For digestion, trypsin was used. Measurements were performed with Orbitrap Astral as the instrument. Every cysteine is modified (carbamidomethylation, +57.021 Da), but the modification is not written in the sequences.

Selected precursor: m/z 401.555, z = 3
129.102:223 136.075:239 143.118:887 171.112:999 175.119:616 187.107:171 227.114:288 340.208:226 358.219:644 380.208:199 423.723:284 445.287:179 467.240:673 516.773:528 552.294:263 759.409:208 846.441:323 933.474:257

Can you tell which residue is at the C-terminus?
R = arginine.

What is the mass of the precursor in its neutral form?
It is 1201.643 Da, since (m/z − 1.00728) × 3 gives that value.

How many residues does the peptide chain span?
12 residues.

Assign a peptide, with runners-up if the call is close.
VAVSSNAEAAKR
Estimated confidence: 0.99

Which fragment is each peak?
* 143.118 = a(2)
* 171.112 = b(2)
* 175.119 = y(1)
* 187.107 = internal-VS
* 380.208 = y(7)++
* 423.723 = y(8)++
* 445.287 = y(4)
* 467.240 = y(9)++
* 516.773 = y(10)++
* 552.294 = y(11)++
* 759.409 = y(7)
* 846.441 = y(8)
* 933.474 = y(9)